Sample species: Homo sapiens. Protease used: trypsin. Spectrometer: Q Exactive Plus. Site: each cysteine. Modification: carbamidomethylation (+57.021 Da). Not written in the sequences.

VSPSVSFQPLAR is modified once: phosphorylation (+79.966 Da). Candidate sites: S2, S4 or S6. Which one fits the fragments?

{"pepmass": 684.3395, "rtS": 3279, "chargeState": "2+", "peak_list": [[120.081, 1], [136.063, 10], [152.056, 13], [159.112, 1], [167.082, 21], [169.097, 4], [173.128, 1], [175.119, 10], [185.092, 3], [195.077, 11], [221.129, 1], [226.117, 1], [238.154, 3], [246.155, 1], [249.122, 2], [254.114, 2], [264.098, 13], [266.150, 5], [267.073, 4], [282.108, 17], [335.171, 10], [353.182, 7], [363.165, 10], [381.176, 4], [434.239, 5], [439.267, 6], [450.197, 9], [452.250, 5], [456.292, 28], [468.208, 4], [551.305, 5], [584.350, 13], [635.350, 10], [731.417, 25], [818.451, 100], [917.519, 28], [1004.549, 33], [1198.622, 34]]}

The site is S2, that is, VS(ph)PSVSFQPLAR. S2 accounts for b2 at 267.073, y10^2+ at 551.305 and y9 at 1004.549, which S4 cannot do. Checked against y7 at 818.451, y8 at 917.519 and y9 at 1004.549: S2 fits, no fit for S6.

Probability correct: 0.99
Identified fragments: 175.119 (y1) | 246.155 (y2) | 456.292 (y4) | 584.350 (y5) | 731.417 (y6) | 818.451 (y7) | 917.519 (y8) | 1004.549 (y9) | 551.305 (y10^2+) | 267.073 (b2) | 439.267 (y4-17) | 169.097 (b2-98) | 266.150 (b3-98) | 353.182 (b4-98) | 452.250 (b5-98) | 635.350 (precursor-98^2+) | 167.082 (PS-18 internal) | 185.092 (PS internal) | 226.117 (QP internal) | 363.165 (SFQ internal) | 120.081 (immonium F)